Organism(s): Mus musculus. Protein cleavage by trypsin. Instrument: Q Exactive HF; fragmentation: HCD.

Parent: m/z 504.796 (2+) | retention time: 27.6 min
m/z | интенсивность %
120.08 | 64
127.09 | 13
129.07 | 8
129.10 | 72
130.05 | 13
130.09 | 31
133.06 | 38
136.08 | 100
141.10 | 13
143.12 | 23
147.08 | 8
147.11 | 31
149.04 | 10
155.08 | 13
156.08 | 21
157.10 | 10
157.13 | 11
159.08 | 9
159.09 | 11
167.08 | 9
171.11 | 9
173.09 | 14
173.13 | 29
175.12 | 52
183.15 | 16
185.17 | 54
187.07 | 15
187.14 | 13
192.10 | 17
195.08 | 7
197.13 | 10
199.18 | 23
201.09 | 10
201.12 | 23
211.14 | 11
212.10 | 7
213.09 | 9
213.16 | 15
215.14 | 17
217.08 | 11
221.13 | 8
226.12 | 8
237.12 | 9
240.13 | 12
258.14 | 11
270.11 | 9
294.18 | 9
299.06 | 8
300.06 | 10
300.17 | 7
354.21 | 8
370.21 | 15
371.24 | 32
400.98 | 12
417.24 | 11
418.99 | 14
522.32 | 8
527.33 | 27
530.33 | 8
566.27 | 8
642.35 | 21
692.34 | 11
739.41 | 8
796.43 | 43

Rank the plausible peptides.
1) LVGPDGVPVR 99%

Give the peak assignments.
ion	m/z
y1	175.12
a2	185.17
b2	213.16
internal-GPD	270.11
y3-NH3	354.21
y7^2	370.21
y3	371.24
y5	527.33
y6	642.35
y7	739.41
y8	796.43

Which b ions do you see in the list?
b2.

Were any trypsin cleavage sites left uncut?
No site was missed.

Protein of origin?
Glutathione peroxidase 1 (Gpx1, P11352), residues 166 to 175.